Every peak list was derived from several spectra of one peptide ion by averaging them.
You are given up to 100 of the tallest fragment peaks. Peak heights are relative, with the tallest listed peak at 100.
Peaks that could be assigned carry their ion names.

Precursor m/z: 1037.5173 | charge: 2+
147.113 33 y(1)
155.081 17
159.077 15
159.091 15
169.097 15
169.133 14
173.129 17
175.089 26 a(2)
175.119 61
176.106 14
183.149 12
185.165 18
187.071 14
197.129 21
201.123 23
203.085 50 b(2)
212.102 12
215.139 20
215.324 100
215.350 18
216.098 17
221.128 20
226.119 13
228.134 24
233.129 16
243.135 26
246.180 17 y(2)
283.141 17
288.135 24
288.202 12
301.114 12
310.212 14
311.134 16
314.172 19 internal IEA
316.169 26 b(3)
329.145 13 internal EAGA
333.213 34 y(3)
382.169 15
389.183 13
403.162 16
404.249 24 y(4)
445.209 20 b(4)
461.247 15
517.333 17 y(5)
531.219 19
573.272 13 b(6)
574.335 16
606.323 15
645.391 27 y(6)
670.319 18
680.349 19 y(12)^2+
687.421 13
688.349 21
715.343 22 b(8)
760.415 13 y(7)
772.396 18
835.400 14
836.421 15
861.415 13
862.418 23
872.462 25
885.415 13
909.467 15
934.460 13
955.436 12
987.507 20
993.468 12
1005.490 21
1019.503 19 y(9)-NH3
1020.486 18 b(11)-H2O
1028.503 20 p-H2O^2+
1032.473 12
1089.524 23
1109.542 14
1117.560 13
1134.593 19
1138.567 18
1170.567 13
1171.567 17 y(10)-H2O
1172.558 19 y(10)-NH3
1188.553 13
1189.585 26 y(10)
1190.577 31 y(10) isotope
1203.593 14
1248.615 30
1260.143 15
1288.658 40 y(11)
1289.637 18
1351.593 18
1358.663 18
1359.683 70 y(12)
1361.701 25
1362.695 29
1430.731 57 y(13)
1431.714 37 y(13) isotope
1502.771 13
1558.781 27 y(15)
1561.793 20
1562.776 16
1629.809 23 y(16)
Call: AMIEAGAAAVH(+15.99)FEDQLASVK
Match confidence: secure, 99%
PTMs: oxidation on H11; Molecular formula: C90H144N24O30S; Calculated monoisotopic mass: 2073.0201 Da; Backbone bonds with an ion: 16 of 19; Organism: Escherichia coli; Residues whose order the peaks leave open: A1-M2, H11-E13

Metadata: organism=Escherichia coli. The fragmentation method was HCD.